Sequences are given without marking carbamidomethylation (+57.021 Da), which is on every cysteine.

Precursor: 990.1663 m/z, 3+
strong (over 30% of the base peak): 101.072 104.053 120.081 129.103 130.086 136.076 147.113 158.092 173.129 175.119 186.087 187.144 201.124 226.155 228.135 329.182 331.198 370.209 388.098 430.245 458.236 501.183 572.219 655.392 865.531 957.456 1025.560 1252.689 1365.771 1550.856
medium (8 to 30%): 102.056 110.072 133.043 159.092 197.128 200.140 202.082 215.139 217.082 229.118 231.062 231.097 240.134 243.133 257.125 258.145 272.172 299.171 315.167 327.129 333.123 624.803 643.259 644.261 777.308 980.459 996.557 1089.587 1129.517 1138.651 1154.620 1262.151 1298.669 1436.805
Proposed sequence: LSGGMSEEDATLNLNAINLCPLPKPWK - confident, 99%
PTMs: only the fixed ones
Formula: C130H210N34O41S2
Precursor error: -2.1 ppm
Explained intensity: 48%
Backbone bonds with an ion: 16 of 26
From protein: Fructose-bisphosphate aldolase B (ALDOB, P05062)
Protein positions: 271-297
Species: Homo sapiens
Observed mass: 2967.477 Da
Stretches of unproven order: L1-S2, S6-E8, D9-A10, T11-L14, P21-L22, P23-K24, P25-W26
Ion assignments:
m/z 147.113: y1
m/z 430.245: y3
m/z 655.392: y5
m/z 865.531: y7
m/z 1025.560: y8
m/z 1138.651: y9
m/z 1252.689: y10
m/z 1365.771: y11
m/z 1436.805: y12
m/z 1550.856: y13
m/z 996.557: y17(2+)
m/z 1089.587: y19(2+)
m/z 1262.151: y22(2+)
m/z 201.124: b2
m/z 258.145: b3
m/z 315.167: b4
m/z 129.103: y1-H2O
m/z 130.086: y1-NH3
m/z 240.134: b3-H2O
m/z 173.129: a2
m/z 202.082: internal SGG
m/z 299.171: internal LNA
m/z 329.182: internal TLN
m/z 333.123: internal SGGM
m/z 102.056: imm(E)
m/z 104.053: imm(M)
m/z 133.043: imm(C(cam))
m/z 159.092: imm(W)

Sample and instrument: Biological source: Homo sapiens. Experimental condition: material: kidney tissue; method: LC-MS/MS, Q Exactive HF. Fragmentation | HCD.